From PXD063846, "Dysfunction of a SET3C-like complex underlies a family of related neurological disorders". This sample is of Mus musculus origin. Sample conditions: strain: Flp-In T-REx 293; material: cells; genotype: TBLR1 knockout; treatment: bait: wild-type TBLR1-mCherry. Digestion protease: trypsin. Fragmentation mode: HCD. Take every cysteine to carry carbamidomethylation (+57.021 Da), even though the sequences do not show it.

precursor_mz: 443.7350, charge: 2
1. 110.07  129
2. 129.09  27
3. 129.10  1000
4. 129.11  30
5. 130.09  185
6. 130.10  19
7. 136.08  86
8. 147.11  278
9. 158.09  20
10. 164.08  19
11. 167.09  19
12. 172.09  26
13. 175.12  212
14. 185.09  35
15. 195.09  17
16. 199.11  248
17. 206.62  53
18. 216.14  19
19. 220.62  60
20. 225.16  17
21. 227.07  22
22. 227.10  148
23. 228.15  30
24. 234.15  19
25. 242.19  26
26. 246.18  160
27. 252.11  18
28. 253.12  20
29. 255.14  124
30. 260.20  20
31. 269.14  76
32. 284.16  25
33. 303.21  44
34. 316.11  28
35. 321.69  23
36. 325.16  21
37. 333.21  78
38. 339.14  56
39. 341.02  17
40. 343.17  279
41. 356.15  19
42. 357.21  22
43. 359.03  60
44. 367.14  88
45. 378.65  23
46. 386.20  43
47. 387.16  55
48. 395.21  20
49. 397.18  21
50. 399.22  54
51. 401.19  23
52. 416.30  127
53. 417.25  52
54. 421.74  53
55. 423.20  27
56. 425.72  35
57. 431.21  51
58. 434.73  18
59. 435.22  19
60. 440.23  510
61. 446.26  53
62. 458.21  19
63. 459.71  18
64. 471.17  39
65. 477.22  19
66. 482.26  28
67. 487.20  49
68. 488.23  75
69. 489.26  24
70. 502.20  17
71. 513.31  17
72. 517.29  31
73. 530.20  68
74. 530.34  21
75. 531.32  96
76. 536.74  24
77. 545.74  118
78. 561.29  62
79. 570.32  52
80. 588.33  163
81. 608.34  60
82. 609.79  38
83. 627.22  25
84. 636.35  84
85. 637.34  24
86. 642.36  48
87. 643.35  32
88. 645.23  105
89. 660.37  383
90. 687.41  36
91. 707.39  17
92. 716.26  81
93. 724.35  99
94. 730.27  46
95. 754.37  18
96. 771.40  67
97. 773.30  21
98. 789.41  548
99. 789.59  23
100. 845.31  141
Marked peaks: y1 +R (175.12), y2 +K (303.21), y3 +L (416.30), y4 +D (531.32), y5 +E (660.37), y6 +E (789.41), y6(2+) (395.21), b2 +PE (227.10), b4 +ED (471.17), y1-NH3 (158.09), y4-H2O (513.31), y5-H2O (642.36), y6-H2O (771.40), y6-H2O(2+) (386.20), a2 (199.11), precursor-H2O(2+) (434.73), precursor-NH3(2+) (435.22), int(DLK) (357.21), int(EEDL) (487.20), immonium R (129.11)
Ranking:
1. PEEDLKR (almost certain)
Precursor error: -0.2 ppm
Cleavages seen: 6 of 6
From protein: T-complex protein 1 subunit eta (Cct7, P80313)
Position in protein: 315-321
Precursor neutral mass: 885.455 Da